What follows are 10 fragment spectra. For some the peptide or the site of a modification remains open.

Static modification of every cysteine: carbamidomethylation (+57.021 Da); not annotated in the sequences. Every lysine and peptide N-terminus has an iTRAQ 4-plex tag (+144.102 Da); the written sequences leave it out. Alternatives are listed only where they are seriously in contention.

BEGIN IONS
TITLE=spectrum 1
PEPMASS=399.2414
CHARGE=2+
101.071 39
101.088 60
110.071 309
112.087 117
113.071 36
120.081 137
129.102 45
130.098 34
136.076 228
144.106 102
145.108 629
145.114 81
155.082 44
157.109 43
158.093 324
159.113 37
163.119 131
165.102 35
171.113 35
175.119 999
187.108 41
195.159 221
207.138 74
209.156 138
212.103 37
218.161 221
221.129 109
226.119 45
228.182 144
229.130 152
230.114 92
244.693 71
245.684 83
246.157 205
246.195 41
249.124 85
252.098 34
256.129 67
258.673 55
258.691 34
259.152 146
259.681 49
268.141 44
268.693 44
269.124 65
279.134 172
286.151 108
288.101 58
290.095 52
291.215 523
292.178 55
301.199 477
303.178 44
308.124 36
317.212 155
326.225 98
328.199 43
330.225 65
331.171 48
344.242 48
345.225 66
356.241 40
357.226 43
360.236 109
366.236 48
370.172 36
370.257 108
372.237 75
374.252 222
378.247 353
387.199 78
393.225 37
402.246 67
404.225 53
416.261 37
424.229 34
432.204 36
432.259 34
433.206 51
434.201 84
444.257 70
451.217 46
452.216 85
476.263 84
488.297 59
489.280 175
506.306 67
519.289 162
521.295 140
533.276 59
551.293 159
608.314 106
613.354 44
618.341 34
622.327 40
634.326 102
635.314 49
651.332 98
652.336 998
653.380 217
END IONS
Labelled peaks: nothing assigned
Best candidate: no reliable match

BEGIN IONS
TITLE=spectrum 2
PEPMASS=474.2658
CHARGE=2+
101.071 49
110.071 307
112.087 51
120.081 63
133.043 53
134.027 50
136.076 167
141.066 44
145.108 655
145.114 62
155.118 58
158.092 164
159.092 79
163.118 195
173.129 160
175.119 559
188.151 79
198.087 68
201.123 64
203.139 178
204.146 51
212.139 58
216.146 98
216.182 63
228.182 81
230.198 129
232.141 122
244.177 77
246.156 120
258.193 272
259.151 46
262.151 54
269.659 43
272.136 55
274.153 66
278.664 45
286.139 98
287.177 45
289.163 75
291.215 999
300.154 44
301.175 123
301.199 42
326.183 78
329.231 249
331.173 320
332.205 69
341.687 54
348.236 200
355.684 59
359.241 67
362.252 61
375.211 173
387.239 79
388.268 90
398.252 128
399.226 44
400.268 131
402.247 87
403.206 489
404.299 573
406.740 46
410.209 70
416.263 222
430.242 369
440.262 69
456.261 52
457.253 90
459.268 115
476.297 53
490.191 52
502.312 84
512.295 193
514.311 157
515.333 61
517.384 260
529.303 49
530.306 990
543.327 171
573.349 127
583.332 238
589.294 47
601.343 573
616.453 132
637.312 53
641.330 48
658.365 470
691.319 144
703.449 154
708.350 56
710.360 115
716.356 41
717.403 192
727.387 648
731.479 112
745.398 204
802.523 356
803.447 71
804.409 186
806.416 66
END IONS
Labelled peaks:
whole tag	145.11
y2+	203.14
a1+	230.20
b1+	258.19
b2+	329.23
a3+	388.27
b3-H2O+	398.25
b3+	416.26
a4+	502.31
b4-H2O+	512.30
b4+	530.31
a5+	573.35
b5-H2O+	583.33
b5+	601.34
b6+	658.37
a7+	717.40
b7-H2O+	727.39
b7+	745.40
Best candidate: IASNAGSIA (probable)
Formula: C37[13C]3H70N11[15N]O14
Monoisotopic mass: 946.5205 Da
Organism: Mus musculus

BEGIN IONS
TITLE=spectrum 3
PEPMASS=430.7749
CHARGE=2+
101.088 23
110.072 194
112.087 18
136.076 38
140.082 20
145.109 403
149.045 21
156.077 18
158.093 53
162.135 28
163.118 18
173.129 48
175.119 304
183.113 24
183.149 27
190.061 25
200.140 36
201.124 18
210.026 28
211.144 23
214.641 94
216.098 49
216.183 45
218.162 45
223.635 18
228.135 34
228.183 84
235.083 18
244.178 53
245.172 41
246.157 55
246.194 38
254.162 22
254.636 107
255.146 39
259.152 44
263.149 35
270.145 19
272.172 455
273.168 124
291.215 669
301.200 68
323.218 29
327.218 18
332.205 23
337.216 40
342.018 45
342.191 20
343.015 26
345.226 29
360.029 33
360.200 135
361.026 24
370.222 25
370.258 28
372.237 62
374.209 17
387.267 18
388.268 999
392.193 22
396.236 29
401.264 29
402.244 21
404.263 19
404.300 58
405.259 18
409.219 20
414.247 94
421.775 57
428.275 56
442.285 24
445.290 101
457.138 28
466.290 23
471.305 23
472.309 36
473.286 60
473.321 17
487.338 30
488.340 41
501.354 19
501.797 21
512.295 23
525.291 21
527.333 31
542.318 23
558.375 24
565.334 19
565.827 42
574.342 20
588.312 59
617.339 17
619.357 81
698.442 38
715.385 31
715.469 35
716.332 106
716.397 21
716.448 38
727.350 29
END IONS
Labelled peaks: nothing assigned
Best candidate: none found

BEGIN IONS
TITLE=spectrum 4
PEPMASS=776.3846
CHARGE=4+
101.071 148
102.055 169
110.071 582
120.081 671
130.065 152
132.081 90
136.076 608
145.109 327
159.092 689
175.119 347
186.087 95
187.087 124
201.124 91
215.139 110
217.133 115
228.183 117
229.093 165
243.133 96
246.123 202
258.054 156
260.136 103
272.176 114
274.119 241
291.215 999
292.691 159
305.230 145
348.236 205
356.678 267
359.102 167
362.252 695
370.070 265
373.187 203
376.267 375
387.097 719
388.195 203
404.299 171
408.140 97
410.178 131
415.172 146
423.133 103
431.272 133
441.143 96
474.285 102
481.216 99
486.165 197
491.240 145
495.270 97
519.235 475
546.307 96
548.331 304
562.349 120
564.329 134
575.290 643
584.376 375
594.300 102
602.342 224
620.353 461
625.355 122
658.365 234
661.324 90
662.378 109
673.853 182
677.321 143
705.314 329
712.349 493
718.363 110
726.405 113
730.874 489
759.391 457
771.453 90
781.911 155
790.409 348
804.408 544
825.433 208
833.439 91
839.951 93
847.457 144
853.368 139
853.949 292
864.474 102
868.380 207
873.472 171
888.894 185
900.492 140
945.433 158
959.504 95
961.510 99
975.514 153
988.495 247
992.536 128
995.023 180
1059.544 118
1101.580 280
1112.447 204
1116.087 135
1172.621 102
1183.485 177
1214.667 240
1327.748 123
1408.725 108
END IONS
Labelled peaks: nothing assigned
Best candidate: no confident match

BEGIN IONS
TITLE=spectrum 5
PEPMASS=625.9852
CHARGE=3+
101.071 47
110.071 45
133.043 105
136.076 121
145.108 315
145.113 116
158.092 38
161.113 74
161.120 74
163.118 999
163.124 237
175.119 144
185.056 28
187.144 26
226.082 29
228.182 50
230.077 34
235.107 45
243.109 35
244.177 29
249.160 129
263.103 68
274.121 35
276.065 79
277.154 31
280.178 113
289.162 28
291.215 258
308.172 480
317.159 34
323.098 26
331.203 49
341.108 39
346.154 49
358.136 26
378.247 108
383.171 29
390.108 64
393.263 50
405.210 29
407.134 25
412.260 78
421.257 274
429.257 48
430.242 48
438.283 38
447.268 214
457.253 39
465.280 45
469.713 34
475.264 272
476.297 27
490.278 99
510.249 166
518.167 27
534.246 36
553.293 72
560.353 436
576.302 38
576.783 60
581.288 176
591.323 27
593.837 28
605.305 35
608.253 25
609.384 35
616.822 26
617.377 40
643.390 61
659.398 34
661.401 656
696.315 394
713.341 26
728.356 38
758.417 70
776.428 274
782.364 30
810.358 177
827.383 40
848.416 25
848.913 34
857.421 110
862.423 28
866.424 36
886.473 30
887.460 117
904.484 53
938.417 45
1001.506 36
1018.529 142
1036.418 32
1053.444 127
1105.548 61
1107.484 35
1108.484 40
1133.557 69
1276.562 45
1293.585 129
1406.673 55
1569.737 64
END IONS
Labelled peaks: nothing assigned
Best candidate: not identified

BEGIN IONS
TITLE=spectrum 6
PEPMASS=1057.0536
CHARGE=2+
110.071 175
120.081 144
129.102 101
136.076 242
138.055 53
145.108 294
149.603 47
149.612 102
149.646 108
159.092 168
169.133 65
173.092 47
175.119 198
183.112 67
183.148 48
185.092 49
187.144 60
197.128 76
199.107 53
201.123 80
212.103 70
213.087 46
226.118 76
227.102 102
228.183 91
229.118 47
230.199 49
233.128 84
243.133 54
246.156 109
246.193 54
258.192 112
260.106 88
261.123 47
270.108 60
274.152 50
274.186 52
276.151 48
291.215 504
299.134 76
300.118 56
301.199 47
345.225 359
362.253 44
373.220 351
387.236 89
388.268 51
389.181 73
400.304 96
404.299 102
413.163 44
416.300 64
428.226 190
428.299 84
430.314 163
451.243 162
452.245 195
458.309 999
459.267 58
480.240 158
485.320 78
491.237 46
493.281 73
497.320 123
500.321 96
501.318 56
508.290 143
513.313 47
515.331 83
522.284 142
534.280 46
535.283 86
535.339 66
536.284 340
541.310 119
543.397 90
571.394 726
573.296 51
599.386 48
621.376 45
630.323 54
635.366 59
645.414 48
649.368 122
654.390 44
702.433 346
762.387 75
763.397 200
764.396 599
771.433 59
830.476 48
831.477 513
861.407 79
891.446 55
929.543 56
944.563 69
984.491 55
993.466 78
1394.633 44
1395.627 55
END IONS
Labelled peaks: nothing assigned
Best candidate: unidentified

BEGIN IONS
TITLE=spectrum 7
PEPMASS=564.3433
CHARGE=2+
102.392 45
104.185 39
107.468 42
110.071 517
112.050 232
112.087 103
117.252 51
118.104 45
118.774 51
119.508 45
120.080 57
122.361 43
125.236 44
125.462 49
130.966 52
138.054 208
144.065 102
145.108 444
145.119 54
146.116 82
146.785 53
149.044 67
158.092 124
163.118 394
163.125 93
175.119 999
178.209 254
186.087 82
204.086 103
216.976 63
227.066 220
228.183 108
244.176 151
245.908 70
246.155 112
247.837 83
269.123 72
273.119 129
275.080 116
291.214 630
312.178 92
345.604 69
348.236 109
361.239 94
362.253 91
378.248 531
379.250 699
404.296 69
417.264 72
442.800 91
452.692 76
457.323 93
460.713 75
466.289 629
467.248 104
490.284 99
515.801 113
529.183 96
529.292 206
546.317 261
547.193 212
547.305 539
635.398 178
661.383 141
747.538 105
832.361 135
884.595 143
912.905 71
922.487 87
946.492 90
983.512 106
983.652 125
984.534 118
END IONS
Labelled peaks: nothing assigned
Best candidate: not identified

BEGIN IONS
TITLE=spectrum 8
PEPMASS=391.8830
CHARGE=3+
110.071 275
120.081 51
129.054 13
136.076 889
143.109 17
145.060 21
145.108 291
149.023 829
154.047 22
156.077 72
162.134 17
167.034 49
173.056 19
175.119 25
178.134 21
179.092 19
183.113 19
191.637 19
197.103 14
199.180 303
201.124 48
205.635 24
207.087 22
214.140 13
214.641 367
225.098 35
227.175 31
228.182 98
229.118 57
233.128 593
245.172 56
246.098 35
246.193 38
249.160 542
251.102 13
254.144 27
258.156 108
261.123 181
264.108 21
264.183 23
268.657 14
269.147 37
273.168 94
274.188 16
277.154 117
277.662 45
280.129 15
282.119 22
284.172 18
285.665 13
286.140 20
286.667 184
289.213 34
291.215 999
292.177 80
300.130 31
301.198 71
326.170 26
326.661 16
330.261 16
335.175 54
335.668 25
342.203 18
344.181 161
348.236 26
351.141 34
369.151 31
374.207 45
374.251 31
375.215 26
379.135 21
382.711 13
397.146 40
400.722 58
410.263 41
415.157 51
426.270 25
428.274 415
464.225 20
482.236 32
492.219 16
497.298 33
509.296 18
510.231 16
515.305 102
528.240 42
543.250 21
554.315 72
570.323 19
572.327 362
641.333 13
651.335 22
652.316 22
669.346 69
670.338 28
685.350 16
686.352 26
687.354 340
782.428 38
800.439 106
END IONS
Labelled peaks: nothing assigned
Best candidate: no confident match

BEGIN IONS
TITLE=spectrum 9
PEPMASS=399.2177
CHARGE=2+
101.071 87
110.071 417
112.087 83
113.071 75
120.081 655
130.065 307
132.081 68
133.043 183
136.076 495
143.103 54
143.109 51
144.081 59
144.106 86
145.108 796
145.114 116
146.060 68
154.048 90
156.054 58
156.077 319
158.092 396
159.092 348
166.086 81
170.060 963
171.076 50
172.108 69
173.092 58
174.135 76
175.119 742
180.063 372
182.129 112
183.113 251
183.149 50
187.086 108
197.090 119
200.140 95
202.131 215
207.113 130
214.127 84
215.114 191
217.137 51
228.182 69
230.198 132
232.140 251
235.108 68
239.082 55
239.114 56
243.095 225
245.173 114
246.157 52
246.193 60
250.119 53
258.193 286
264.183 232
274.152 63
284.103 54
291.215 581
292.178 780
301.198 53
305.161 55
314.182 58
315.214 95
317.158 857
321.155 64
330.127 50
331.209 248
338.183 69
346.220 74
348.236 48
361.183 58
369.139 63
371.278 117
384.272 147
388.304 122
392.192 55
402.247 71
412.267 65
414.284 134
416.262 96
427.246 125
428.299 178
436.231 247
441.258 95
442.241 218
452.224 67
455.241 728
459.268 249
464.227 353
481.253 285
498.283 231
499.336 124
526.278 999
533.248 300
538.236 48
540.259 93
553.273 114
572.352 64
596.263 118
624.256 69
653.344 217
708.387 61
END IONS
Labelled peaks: nothing assigned
Best candidate: no reliable match

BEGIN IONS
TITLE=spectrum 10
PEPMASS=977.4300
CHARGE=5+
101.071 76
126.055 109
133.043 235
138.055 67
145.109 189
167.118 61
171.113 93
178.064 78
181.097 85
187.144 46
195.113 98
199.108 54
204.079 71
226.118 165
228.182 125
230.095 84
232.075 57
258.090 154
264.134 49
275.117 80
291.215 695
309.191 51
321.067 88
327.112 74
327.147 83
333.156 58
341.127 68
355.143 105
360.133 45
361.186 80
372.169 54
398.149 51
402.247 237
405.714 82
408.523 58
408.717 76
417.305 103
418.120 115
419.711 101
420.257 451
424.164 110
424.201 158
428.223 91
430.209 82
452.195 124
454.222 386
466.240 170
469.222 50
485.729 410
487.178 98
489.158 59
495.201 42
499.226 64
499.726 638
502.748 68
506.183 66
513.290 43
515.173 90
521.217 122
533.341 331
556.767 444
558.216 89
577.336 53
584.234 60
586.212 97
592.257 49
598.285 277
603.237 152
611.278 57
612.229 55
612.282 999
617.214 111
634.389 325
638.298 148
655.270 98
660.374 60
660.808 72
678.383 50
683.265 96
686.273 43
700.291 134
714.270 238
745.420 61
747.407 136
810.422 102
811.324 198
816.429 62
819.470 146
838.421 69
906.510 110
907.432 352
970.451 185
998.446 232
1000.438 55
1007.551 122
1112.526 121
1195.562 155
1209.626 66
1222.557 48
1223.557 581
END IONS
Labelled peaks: nothing assigned
Best candidate: unknown

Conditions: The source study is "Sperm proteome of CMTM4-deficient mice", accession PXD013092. Sample organism: Mus musculus. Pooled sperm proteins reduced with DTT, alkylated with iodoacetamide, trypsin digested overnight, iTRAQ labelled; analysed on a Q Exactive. Experimental condition: material: sperm; itraq mix: Cmtm4 knockout and wild type. Proteins were cut into peptides with trypsin. Measured on Q Exactive.